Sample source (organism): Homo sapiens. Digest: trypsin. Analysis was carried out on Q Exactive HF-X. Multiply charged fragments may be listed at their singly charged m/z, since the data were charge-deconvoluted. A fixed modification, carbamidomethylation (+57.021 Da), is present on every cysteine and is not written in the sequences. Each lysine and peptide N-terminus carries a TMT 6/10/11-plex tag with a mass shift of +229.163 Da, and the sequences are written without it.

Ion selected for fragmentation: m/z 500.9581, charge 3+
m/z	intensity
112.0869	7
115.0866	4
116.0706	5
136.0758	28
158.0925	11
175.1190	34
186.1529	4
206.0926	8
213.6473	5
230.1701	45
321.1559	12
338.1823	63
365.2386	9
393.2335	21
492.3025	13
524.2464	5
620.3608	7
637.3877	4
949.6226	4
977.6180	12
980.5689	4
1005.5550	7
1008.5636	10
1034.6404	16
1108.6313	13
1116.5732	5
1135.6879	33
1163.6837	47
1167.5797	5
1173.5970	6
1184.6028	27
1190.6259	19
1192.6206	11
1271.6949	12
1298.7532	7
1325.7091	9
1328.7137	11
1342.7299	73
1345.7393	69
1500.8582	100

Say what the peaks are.
112.0869 (immonium R-NH3), 136.0758 (immonium Y), 158.0925 (y1-NH3), 175.1190 (y1), 230.1701 (tag ion), 321.1559 (y2-NH3), 338.1823 (y2), 365.2386 (a1), 393.2335 (b1), 492.3025 (b2), 524.2464 (y4), 620.3608 (b3), 949.6226 (a4), 977.6180 (b4), 1034.6404 (b5), 1108.6313 (y7), 1135.6879 (a6), 1163.6837 (b6), 1500.8582 (precursor)

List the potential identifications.
- YVQKGEYR: high, 99%

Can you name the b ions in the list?
b1, b2, b3, b4, b5 and b6.